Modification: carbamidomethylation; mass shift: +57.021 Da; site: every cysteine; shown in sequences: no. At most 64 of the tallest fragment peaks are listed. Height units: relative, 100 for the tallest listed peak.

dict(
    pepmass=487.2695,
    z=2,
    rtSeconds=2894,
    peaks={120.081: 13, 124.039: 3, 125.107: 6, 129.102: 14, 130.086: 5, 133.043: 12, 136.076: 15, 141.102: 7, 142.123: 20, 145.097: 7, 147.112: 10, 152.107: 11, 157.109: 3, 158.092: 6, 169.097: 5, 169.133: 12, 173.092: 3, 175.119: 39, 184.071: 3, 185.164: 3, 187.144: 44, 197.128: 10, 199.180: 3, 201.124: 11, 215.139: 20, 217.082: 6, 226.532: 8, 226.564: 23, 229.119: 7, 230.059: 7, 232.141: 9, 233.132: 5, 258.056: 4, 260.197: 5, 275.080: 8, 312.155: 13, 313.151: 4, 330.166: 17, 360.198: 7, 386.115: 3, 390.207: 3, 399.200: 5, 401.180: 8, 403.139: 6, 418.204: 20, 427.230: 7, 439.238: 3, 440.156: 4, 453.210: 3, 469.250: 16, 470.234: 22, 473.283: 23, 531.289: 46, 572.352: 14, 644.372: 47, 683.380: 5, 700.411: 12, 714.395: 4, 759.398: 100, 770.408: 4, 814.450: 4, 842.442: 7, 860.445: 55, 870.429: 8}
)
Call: LTDILNER (confidence 0.99)
Molecular formula: C41H72N12O15 | Monoisotopic mass: 972.5240 Da | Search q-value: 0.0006 | Source protein: Nucleotide sugar dehydrogenase (CBS1_08435, A0ABX5QT96) | Position in protein: 311-318 | Protein's organism: Fervidobacterium changbaicum | Order taken from the database: N6-E7
Peak assignments:
  759.40 y6+
  860.45 y7+
  644.37 y5+
  531.29 y4+
  187.14 a2+
  175.12 y1+
  215.14 b2+
  418.20 y3+
  330.17 b3+
  312.16 b3-H2O+
  201.12 internal-DI-CO
  197.13 b2-H2O+
  401.18 y3-NH3+
  842.44 y7-H2O+
  229.12 internal-DI
  217.08 internal-TD
  158.09 y1-NH3+
  157.11 y1-H2O+

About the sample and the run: Species sampled: Fervidobacterium changbaicum. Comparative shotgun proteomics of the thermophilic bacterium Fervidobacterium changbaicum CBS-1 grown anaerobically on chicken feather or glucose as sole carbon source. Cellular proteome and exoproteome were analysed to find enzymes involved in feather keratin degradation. Cleaved with trypsin. Instrument of acquisition: Orbitrap Exploris 480.